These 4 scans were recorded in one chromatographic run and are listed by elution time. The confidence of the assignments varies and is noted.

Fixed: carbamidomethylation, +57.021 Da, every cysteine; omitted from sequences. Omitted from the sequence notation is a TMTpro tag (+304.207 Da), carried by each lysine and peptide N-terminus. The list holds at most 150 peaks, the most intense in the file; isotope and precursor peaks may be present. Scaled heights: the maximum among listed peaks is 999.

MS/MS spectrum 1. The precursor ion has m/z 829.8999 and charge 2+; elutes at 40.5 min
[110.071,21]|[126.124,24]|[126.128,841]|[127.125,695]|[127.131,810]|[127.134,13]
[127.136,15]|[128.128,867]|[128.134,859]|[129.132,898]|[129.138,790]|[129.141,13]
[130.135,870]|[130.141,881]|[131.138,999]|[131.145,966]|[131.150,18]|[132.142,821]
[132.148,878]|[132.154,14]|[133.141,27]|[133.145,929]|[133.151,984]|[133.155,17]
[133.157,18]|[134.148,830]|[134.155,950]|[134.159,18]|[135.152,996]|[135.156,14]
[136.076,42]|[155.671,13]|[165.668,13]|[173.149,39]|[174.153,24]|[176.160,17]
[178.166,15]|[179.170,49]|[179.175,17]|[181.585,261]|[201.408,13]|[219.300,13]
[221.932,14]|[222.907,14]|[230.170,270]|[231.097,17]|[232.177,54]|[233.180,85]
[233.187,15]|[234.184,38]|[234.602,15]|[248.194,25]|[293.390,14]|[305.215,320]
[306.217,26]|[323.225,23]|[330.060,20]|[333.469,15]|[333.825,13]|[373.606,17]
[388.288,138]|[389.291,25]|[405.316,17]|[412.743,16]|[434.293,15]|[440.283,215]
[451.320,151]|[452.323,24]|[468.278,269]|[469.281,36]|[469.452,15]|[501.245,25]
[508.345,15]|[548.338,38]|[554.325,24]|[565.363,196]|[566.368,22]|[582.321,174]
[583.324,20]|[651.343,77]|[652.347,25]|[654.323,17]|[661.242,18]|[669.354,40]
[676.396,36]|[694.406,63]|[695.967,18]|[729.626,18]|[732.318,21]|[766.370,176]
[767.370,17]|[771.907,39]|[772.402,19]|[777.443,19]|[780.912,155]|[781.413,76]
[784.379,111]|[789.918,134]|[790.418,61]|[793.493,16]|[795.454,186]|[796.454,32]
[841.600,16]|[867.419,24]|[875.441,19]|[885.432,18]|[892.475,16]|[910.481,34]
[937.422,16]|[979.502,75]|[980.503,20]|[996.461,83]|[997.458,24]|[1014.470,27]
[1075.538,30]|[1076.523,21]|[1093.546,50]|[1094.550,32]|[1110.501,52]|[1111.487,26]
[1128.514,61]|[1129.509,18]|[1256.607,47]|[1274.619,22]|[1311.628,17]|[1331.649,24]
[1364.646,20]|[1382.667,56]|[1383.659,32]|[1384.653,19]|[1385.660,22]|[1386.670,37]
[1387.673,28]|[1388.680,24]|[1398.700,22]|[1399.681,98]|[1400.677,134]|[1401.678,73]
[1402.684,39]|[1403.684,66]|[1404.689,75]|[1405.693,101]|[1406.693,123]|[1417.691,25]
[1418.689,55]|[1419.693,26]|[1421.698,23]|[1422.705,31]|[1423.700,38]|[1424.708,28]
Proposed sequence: YNSDT[Phospho]ENK
Confidence: 0.55
Other candidates: YNS[Phospho]DTENK [0.45]
Same sequence; the site is what is uncertain.
Marked peaks for the leading candidate: tag reporter = 131.14 | tag reporter = 135.15 | tag reporter = 133.15 | tag reporter = 131.15 | tag reporter = 134.16 | tag reporter = 133.15 | tag reporter = 129.13 | tag reporter = 130.14 | tag reporter = 132.15 | tag reporter = 130.14 | tag reporter = 128.13 | tag reporter = 128.13 | tag reporter = 126.13 | tag reporter = 134.15 | tag reporter = 132.14 | tag reporter = 127.13 | tag reporter = 129.14 | tag reporter = 127.13 | intact tag = 305.22 | b1 = 468.28 | a1 = 440.28 | y2 = 565.36 | b4-H2O = 766.37 | b2 = 582.32 | p-H3PO4^2 = 780.91 | y1 = 451.32 | b4 = 784.38 | b6-H3PO4 = 996.46 | b3-H2O = 651.34 | p-H3PO4^2 M+1 = 781.41 | y6-H3PO4 = 979.50 | y3 = 694.41 | b7-H3PO4 = 1110.50 | y7-H3PO4 = 1093.55 | immonium Y = 136.08 | b3 = 669.35 | y2-NH3 = 548.34 | b1 M+1 = 469.28 | y3-H2O = 676.40 | y7-H3PO4 M+1 = 1094.55 | tag reporter = 133.14 | intact tag M+1 = 306.22 | b3-H2O M+1 = 652.35 | a2 = 554.33 | b5-H3PO4 = 867.42 | y1 M+1 = 452.32 | b6-H3PO4 M+1 = 997.46 | tag reporter = 126.12 | y2 M+1 = 566.37 | y6-H3PO4 M+1 = 980.50 | b2 M+1 = 583.32 | y4-H3PO4 = 777.44 | tag reporter = 134.16 | tag reporter = 131.15 | tag reporter = 133.16 | tag reporter = 133.16 | b4-H2O M+1 = 767.37 | y5-H3PO4 = 892.48 | y1-NH3 = 434.29 | tag reporter = 127.14 | tag reporter = 132.15 | tag reporter = 135.16 | tag reporter = 127.13 | tag reporter = 129.14

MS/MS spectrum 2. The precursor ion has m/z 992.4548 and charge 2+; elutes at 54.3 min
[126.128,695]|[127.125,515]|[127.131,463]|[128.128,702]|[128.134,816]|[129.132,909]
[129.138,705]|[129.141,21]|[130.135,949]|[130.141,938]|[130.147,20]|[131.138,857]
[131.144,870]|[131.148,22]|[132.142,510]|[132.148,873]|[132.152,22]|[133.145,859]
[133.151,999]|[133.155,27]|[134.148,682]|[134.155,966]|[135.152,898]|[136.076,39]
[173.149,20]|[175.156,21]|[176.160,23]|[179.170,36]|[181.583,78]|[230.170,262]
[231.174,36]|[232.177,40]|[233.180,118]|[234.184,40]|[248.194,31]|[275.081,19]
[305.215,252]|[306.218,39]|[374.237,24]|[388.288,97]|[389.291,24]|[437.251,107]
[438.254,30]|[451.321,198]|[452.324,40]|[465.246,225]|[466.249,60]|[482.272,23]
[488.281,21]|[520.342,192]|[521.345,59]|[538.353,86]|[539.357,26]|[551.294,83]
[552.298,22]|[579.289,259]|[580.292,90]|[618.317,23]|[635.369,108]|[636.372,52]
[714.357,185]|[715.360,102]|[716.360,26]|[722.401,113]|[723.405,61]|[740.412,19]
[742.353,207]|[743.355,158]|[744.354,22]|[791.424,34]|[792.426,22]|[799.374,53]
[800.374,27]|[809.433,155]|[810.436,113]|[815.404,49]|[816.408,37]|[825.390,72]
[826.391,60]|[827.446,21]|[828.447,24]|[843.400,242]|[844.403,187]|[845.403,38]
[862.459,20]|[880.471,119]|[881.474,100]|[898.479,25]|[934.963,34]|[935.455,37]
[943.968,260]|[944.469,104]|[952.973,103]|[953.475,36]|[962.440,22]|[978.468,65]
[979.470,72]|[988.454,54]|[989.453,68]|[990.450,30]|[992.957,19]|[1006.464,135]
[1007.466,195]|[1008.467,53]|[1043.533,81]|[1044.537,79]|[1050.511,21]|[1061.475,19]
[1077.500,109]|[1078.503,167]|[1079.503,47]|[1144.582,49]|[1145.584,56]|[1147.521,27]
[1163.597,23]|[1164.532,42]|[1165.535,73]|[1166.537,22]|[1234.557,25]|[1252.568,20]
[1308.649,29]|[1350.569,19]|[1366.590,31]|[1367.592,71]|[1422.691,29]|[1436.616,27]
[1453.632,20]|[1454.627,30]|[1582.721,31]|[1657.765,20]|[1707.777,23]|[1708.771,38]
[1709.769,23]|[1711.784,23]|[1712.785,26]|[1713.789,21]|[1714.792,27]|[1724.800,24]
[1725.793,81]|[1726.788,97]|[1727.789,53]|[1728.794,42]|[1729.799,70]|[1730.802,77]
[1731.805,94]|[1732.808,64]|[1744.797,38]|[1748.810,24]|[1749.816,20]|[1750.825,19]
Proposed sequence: CNYTYASSDS[Phospho]K
Confidence: 0.99
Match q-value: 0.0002
Order not fixed by the main ion series: S8-D9
Marked peaks: tag reporter = 133.15 | tag reporter = 134.16 | tag reporter = 130.14 | tag reporter = 130.14 | tag reporter = 129.13 | tag reporter = 135.15 | tag reporter = 132.15 | tag reporter = 131.14 | tag reporter = 133.15 | tag reporter = 131.14 | tag reporter = 128.13 | tag reporter = 129.14 | tag reporter = 128.13 | tag reporter = 126.13 | tag reporter = 134.15 | tag reporter = 127.13 | tag reporter = 132.14 | tag reporter = 127.13 | b2 = 579.29 | intact tag = 305.22 | b4 = 843.40 | b1 = 465.25 | b3 = 742.35 | y1 = 451.32 | y2-H3PO4 = 520.34 | b4 M+1 = 844.40 | a3 = 714.36 | b3 M+1 = 743.36 | y5-H3PO4 = 809.43 | b5 = 1006.46 | y6-H3PO4 = 880.47 | y4-H3PO4 = 722.40 | y5-H3PO4 M+1 = 810.44 | b6 = 1077.50 | y3-H3PO4 = 635.37 | a1 = 437.25 | a3 M+1 = 715.36 | y6-H3PO4 M+1 = 881.47 | b2 M+1 = 580.29 | a2 = 551.29 | y7-H3PO4 = 1043.53 | y7-H3PO4 M+1 = 1044.54 | b4-H2O = 825.39 | a5 M+1 = 979.47 | a5 = 978.47 | y4-H3PO4 M+1 = 723.41 | b1 M+1 = 466.25 | b4-H2O M+1 = 826.39 | y2-H3PO4 M+1 = 521.35 | y8-H3PO4 M+1 = 1145.58 | b5-H2O = 988.45 | y3-H3PO4 M+1 = 636.37 | a4 = 815.40 | y8-H3PO4 = 1144.58 | b7 = 1164.53 | y1 M+1 = 452.32 | immonium Y = 136.08 | intact tag M+1 = 306.22 | b4 M+2 = 845.40 | a4 M+1 = 816.41 | b9 = 1366.59 | a1 M+1 = 438.25 | tag reporter = 133.16 | a3 M+2 = 716.36 | y2 = 618.32 | b3 M+2 = 744.35 | a2 M+1 = 552.30 | tag reporter = 131.15 | tag reporter = 132.15 | tag reporter = 129.14 | tag reporter = 130.15

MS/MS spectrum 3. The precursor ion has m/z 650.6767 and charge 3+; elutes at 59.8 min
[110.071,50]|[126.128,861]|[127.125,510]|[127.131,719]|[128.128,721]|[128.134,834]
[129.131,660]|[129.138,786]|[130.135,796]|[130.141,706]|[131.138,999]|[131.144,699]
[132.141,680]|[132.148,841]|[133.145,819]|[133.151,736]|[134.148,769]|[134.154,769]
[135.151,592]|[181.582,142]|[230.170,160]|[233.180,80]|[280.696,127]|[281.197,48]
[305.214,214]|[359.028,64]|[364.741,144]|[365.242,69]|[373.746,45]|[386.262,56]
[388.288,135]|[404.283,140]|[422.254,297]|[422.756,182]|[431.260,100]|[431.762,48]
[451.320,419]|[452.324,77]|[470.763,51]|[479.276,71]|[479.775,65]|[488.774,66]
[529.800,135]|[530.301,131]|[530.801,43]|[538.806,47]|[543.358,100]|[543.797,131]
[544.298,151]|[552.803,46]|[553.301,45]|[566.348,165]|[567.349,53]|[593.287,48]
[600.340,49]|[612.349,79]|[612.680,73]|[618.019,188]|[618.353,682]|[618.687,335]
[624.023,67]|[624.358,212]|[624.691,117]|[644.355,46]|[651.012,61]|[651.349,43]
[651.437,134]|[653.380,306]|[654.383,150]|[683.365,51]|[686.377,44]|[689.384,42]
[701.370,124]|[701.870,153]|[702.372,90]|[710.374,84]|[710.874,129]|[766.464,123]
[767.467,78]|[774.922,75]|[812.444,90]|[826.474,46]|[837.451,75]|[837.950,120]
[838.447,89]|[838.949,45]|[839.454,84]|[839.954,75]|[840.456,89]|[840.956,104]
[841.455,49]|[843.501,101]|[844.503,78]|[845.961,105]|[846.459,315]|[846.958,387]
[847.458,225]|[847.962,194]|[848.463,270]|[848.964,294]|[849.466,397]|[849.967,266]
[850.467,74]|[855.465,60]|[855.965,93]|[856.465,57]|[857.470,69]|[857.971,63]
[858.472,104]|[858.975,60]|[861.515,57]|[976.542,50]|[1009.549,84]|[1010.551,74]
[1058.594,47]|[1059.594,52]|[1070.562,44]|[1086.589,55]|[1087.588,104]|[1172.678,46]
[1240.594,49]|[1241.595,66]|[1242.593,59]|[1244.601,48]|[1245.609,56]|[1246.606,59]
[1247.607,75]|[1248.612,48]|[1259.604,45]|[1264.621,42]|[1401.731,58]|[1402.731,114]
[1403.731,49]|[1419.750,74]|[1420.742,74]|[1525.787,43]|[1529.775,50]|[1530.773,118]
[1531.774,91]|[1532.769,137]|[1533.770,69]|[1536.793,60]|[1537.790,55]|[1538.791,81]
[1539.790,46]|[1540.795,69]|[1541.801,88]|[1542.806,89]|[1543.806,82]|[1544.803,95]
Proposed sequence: VRVS[Phospho]DNELSDK
Confidence: 0.99
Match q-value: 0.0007
Order not fixed by the main ion series: V3-D5, N6-E7
Marked peaks: tag reporter = 131.14 | tag reporter = 126.13 | tag reporter = 132.15 | tag reporter = 128.13 | tag reporter = 133.15 | tag reporter = 130.14 | tag reporter = 129.14 | tag reporter = 134.15 | tag reporter = 134.15 | tag reporter = 133.15 | tag reporter = 128.13 | tag reporter = 127.13 | tag reporter = 130.14 | tag reporter = 131.14 | tag reporter = 132.14 | tag reporter = 129.13 | tag reporter = 135.15 | tag reporter = 127.13 | y1 = 451.32 | y3 = 653.38 | b5-H3PO4^2 = 422.25 | intact tag = 305.21 | p-H3PO4^3 = 618.02 | b5-H3PO4^2 M+1 = 422.76 | y2 = 566.35 | b10-H3PO4^2 M+1 = 701.87 | b7-H3PO4^2 M+1 = 544.30 | y3 M+1 = 654.38 | b4-H3PO4^2 = 364.74 | b1 = 404.28 | b7-H3PO4^2 = 543.80 | b2^2 = 280.70 | b10-H3PO4^2 = 701.37 | y4 = 766.46 | b5-H3PO4 = 843.50 | b2-NH3 = 543.36 | b10-H3PO4^2 M+2 = 702.37 | y6 = 1009.55 | b5-H3PO4 M+1 = 844.50 | y4 M+1 = 767.47 | y1 M+1 = 452.32 | y6 M+1 = 1010.55 | b6-H3PO4^2 = 479.28 | b4-H3PO4^2 M+1 = 365.24 | b6-H3PO4^2 M+1 = 479.78 | b10-H3PO4 = 1401.73 | b7-H3PO4 = 1086.59 | y2 M+1 = 567.35 | b8-H3PO4^2 = 600.34 | b2^2 M+1 = 281.20

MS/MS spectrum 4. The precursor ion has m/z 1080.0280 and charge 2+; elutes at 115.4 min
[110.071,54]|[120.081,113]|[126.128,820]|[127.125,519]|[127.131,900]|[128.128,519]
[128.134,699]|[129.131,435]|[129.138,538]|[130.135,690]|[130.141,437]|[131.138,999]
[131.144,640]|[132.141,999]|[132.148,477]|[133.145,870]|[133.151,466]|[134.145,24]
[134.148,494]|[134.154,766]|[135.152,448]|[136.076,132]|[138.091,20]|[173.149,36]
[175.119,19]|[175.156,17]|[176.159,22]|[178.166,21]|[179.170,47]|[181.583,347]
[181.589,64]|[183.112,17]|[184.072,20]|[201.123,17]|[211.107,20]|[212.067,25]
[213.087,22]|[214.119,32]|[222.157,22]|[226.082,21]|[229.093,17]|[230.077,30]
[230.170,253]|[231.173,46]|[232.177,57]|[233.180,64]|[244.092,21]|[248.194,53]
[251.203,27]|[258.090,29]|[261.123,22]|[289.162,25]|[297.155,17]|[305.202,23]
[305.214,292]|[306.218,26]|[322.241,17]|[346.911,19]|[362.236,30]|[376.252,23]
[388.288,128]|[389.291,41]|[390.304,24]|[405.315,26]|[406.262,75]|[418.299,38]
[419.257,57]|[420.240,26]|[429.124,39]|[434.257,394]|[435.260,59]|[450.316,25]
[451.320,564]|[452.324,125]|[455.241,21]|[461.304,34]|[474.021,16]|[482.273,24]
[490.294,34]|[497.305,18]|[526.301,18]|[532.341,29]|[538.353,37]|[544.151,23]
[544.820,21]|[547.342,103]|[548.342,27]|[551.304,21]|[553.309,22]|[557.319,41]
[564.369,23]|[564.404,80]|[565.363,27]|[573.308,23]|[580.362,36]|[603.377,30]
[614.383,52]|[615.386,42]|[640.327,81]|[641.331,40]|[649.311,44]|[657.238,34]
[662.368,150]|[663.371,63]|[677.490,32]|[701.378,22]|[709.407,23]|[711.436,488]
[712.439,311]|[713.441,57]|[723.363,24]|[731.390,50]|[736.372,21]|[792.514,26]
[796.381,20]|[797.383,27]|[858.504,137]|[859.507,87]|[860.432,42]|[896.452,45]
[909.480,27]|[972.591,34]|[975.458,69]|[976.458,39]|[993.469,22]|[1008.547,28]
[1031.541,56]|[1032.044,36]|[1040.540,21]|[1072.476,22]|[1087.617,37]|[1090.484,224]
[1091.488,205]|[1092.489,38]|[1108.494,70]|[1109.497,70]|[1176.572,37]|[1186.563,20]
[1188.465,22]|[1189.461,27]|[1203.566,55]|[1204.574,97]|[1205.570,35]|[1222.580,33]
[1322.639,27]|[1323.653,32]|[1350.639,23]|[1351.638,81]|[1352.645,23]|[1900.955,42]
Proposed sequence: EIDS[Phospho]EDDIFPYK
Confidence: 0.99
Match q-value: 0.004
Order not fixed by the main ion series: S4-D7
Marked peaks: tag reporter = 132.14 | tag reporter = 131.14 | tag reporter = 127.13 | tag reporter = 133.15 | tag reporter = 126.13 | tag reporter = 134.15 | tag reporter = 128.13 | tag reporter = 130.14 | tag reporter = 131.14 | y1 = 451.32 | tag reporter = 129.14 | tag reporter = 127.13 | tag reporter = 128.13 | tag reporter = 134.15 | y3 = 711.44 | tag reporter = 132.15 | tag reporter = 133.15 | tag reporter = 135.15 | tag reporter = 130.14 | tag reporter = 129.13 | b1 = 434.26 | y3 M+1 = 712.44 | intact tag = 305.21 | b7-H3PO4 = 1090.48 | b7-H3PO4 M+1 = 1091.49 | b3 = 662.37 | y4 = 858.50 | immonium Y = 136.08 | y1 M+1 = 452.32 | immonium F = 120.08 | b2 = 547.34 | y4 M+1 = 859.51 | a1 = 406.26 | b6-H3PO4 = 975.46 | b3 M+1 = 663.37 | b1 M+1 = 435.26 | y3 M+2 = 713.44 | b8-H3PO4 = 1203.57 | y2 = 614.38 | b4-H3PO4 = 731.39 | y2 M+1 = 615.39 | b5-H3PO4 = 860.43 | b6-H3PO4 M+1 = 976.46 | b7-H3PO4 M+2 = 1092.49 | b7 M+1 = 1189.46 | b2 M+1 = 548.34 | intact tag M+1 = 306.22 | tag reporter = 134.15 | b9-H3PO4 = 1350.64 | PY internal = 261.12 | b7 = 1188.47

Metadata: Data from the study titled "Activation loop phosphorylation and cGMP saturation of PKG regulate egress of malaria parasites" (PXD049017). The analysed material came from Plasmodium falciparum 3D7. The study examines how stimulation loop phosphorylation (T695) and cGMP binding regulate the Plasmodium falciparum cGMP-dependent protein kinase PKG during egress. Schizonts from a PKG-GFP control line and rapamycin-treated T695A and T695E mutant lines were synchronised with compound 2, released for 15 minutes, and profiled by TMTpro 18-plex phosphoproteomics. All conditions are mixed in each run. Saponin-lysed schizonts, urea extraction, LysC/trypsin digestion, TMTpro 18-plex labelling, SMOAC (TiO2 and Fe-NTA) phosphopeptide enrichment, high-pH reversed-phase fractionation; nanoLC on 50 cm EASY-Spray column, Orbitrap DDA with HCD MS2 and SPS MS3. Experimental condition: strain: 3D7; material: schizonts; treatment: compound 2 for 2 h then washout for 15 min; extract: phosphopeptides (SMOAC TiO2 and Fe-NTA), high pH reversed-phase fraction; tmt mix: PKG-GFP control, pkg T695A and pkg T695E lines (rapamycin treated), 3 biological x 2 technical replicates; fraction: 4. The protease used was trypsin. Fragment spectra were generated by HCD and measured on Orbitrap Eclipse.